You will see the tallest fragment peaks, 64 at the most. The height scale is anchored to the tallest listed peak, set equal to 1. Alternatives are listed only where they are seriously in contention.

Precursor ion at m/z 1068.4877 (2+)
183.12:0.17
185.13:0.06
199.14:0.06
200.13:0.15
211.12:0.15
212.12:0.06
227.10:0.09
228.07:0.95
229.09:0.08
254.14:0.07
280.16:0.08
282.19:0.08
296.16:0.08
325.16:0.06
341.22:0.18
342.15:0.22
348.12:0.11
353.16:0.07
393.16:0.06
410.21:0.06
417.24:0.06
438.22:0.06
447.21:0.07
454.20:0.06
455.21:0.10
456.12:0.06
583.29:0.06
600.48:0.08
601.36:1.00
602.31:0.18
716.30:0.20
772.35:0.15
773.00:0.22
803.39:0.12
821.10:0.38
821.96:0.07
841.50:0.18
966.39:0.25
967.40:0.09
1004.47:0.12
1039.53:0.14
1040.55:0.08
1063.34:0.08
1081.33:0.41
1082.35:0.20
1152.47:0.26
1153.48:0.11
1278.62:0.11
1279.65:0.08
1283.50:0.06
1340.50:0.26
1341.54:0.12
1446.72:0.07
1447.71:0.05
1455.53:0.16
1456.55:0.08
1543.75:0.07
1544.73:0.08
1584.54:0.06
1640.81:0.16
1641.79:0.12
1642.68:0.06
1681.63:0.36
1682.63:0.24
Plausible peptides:
1) LNINPEDGMADYSDPSYVK[Label:13C(6)15N(2)], 99%
Modified residues: a heavy SILAC label on K19; Elemental formula: C86[13C]6H138N20[15N]2O34S; Theoretical neutral mass: 2134.9608 Da; Precursor mass error: -0.0 ppm; Matched intensity: 63%; Source protein: Cell division cycle 5-like protein (CDC5L, Q99459); Position in protein: 448-466; Species: Homo sapiens; Measured neutral mass: 2134.961 Da; Residues the ladder does not order: L1-N2, P15-S16, V18-K19
Annotation: 200.13 [a2+] | 211.12 [b2-NH3+] | 228.07 [b2+] | 254.14 [y2+] | 341.22 [b3+] | 417.24 [y3+] | 438.22 [b4-NH3+] | 455.21 [b4+] | 583.29 [y5-H2O+] | 601.36 [y5+] | 602.31 [y5+ 13C] | 716.30 [y6+] | 803.39 [y7+] | 841.50 [y15++] | 966.39 [y8+] | 1063.34 [y9-H2O+] | 1081.33 [y9+] | 1082.35 [y9+ 13C] | 1152.47 [y10+] | 1153.48 [y10+ 13C] | 1283.50 [y11+] | 1340.50 [y12+] | 1341.54 [y12+ 13C] | 1455.53 [y13+] | 1456.55 [y13+ 13C] | 1584.54 [y14+] | 1681.63 [y15+] | 1682.63 [y15+ 13C]

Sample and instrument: Origin (species): Homo sapiens. Mass spectrometer used: Orbitrap Fusion. MS2 resolution: low (0.5 m/z tolerance).